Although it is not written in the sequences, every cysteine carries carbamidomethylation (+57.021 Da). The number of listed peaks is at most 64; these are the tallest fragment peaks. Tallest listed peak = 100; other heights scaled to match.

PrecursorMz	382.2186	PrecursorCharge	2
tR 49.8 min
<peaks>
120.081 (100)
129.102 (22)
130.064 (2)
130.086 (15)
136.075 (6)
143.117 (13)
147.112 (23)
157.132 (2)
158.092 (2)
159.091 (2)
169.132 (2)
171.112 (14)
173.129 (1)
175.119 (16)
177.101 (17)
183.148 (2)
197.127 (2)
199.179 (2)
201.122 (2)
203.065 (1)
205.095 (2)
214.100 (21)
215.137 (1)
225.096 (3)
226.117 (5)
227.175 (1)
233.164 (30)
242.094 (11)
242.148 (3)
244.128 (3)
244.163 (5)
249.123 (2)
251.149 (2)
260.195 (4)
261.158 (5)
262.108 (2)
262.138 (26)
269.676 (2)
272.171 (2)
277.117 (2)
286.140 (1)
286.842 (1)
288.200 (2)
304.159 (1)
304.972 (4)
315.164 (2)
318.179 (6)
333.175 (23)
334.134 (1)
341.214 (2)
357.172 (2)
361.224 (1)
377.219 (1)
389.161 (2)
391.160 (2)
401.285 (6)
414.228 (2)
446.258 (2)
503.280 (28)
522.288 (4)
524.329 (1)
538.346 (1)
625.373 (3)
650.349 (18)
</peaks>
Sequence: LFGIADK [high]
PTMs: none
Formula: C36H58N8O10
Monoisotopic mass: 762.4276 Da
Share of listed intensity explained: 71%
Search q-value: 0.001
Annotation: 120.081 immonium F, 129.102 y1-H2O+, 130.086 y1-NH3+, 143.117 int GI-CO, 147.112 y1+, 171.112 int GI, 177.101 int FG-CO, 205.095 int FG, 233.164 a2+, 242.148 int GIA, 244.128 y2-H2O+, 261.158 b2+, 262.138 y2+, 315.164 y3-H2O+, 318.179 b3+, 333.175 y3+, 357.172 int GIAD, 446.258 y4+, 503.280 y5+, 650.349 y6+

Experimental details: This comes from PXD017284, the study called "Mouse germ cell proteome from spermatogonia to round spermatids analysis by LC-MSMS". The sample material stems from Mus musculus. Conditions of this sample: material: male germ cells; fraction: fraction 3. Enzyme used for proteolysis: trypsin. Mass spectrometer: Q Exactive HF. Fragmentation method: HCD.